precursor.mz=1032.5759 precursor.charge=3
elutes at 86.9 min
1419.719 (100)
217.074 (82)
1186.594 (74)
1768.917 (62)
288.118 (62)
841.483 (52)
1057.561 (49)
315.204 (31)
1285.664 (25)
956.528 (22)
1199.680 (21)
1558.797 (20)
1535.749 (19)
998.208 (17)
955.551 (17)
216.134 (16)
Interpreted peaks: 216.134 b2 | 315.204 b3 | 841.483 y8 | 955.551 b9 | 956.528 y9 | 1057.561 y10 | 1186.594 y11 | 1199.680 b11 | 1285.664 y12 | 1558.797 y15 | 1768.917 y17
Leading candidate: SKVLTAQNIMIKPLTTAVETDGPQVALTR
Confidence: probable
Close rivals: -
Molecular formula: C135H235N37O43S; Matched intensity: 58%; Bond coverage: 11 of 28; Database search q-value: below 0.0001; Source protein: Quaternary amine transport ATP-binding protein (IGS65_002935, A0AAX1K3U8); Organism: Streptococcus mutans; Neutral mass: 3094.706 Da; Residues the ladder does not order: S1-K2, L4-I9, M10-I11, P13-L14, T15-A17, G22-R29

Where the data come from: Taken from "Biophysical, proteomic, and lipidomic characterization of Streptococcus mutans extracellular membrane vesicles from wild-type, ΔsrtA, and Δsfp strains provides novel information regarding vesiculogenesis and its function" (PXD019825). Species of origin: Streptococcus mutans serotype C. Sample conditions: material: cytoplasmic membrane; medium: Terleckyj defined medium; genotype: srtA deletion. Digested with trypsin. Data were collected on Q Exactive HF.